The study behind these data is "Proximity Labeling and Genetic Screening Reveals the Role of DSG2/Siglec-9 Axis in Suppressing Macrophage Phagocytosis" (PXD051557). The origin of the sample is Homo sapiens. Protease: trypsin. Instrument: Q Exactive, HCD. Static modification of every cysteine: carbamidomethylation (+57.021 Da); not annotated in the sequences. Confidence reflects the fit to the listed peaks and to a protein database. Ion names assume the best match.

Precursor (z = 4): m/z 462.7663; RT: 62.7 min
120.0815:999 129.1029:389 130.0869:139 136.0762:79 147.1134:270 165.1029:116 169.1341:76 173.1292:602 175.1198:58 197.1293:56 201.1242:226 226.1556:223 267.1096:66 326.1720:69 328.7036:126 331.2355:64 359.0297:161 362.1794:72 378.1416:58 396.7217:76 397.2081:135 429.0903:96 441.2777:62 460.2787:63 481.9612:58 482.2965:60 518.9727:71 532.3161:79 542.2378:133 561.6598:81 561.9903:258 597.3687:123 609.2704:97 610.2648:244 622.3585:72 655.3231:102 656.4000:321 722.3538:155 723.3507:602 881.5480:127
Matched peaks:
  120.0815 F immonium
  129.1029 y1-H2O
  130.0869 y1-NH3
  147.1134 y1
  326.1720 internal-PVE
  328.7036 y6^2
  331.2355 y3
  397.2081 internal-PVEA
  441.2777 y8^2
  460.2787 y4
  481.9612 y13^3
  482.2965 y13^3 13C
  532.3161 y10-NH3^2
  542.2378 b4
  597.3687 y11^2
  622.3585 internal-PKPVEA
  655.3231 b5
  656.4000 y6
  881.5480 y8
Peptide: FQEHIIQAPKPVEAIK
Conf.: very high, 99%
PTMs: none
Formula: C86H138N22O23
Monoisotopic mass: 1847.0305 Da
Error: +3.0 ppm
Cleavages seen: 8 of 15
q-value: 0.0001
Measured neutral mass: 1847.036 Da
Stretches of unproven order: F1-E3, I6-A8, P9-K10, P11-V12, A14-I15